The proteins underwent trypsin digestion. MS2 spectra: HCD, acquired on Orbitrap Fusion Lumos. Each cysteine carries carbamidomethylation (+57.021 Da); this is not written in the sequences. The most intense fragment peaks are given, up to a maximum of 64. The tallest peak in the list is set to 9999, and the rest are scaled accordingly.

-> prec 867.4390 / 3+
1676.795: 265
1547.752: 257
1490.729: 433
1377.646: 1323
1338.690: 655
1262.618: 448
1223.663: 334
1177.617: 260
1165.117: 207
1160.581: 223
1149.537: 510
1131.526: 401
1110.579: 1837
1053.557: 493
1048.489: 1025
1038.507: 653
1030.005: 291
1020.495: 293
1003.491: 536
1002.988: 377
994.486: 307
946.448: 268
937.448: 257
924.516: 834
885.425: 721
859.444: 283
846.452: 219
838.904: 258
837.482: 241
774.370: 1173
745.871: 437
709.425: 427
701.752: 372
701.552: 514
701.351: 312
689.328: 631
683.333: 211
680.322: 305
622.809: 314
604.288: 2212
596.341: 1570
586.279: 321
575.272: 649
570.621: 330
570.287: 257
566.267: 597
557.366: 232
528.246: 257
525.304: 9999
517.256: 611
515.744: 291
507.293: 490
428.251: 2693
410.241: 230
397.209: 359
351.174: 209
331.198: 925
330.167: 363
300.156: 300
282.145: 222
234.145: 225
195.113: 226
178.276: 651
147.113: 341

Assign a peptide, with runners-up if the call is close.
SMRAASPPSYTLDLGESQLAPPPSK
Assignment confidence: firm, 99%

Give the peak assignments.
y_1 (147.113), PP internal (195.113), y_2 (234.145), SPP internal (282.145), LGE internal (300.156), TLD internal (330.167), y_3 (331.198), b_7^2+ (351.174), y_4-H2O (410.241), y_4 (428.251), y_5-H2O (507.293), b_10-H2O^2+ (515.744), b_5 (517.256), y_5 (525.304), b_11-H2O^2+ (566.267), b_11^2+ (575.272), b_6-H2O (586.279), y_6 (596.341), b_6 (604.288), b_12-H2O^2+ (622.809), b_13-H2O^2+ (680.322), b_7-H2O (683.333), b_13^2+ (689.328), y_7 (709.425), b_14^2+ (745.871), y_8 (837.482), b_16^2+ (838.904), b_9 (885.425), y_9 (924.516), b_18-H2O^2+ (937.448), b_18^2+ (946.448), b_19^2+ (1002.988), b_19^2+ iso1 (1003.491), a_10 (1020.495), b_20^2+ (1038.507), b_10 (1048.489), y_10 (1053.557), y_11 (1110.579), b_11-H2O (1131.526), b_11 (1149.537), y_12 (1223.663), b_12 (1262.618), y_13 (1338.690), b_13 (1377.646), b_14 (1490.729), b_15 (1547.752), b_16 (1676.795)

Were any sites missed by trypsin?
1: after R3.

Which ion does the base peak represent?
m/z 525.304 represents y_5, namely the last 5 residues (PPPSK), charge 1+.

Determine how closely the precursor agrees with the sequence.
The error is 0.0 ppm, given a calculated m/z of 867.4390.

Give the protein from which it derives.
Striatin-interacting protein 2 (STRIP2, Q9ULQ0, Homo sapiens), residues 313 to 337; it is shared, with other genes numbering 1.